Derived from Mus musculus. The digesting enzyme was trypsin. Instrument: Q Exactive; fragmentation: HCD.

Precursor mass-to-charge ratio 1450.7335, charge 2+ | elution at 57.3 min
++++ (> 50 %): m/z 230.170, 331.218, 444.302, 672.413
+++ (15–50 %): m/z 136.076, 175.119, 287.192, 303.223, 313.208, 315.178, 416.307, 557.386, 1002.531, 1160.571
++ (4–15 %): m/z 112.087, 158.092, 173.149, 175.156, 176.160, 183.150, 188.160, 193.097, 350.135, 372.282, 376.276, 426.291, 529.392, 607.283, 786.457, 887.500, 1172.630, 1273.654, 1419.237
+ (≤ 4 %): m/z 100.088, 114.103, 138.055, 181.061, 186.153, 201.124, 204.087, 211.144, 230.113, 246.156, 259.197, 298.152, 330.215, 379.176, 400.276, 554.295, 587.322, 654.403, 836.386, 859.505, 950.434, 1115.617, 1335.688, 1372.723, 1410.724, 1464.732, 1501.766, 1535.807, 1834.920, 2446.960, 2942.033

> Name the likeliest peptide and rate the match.
[+229.1629]-TIIDNTDLGYEVLPINTQYEGM[+15.9949]R
Chance of being right: 99%

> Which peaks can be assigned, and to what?
y1 = 175.119, y3 = 379.176, b1 = 331.218, b2 = 444.302, b3 = 557.386, b4 = 672.413, b5 = 786.457, b6 = 887.500, b7 = 1002.531, b8 = 1115.617, b9 = 1172.630, b11 = 1464.732, y1-NH3 = 158.092, y3-CH4SO = 315.178, y5-CH4SO = 607.283, y7-CH4SO = 836.386, y8-CH4SO = 950.434, y10-CH4SO = 1160.571, y11-CH4SO = 1273.654, y12-CH4SO = 1372.723, y13-CH4SO = 1501.766, b2-H2O = 426.291, b4-H2O = 654.403, a1 = 303.223, a2 = 416.307, a3 = 529.392, a6 = 859.505, int(LP-CO) = 183.150, int(LP) = 211.144, int(TQ) = 230.113, int(GYE) = 350.135, int(PINTQ) = 554.295, imm(R-NH3) = 112.087, imm(Y) = 136.076, tag ion = 230.170

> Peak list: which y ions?
y1 and y3.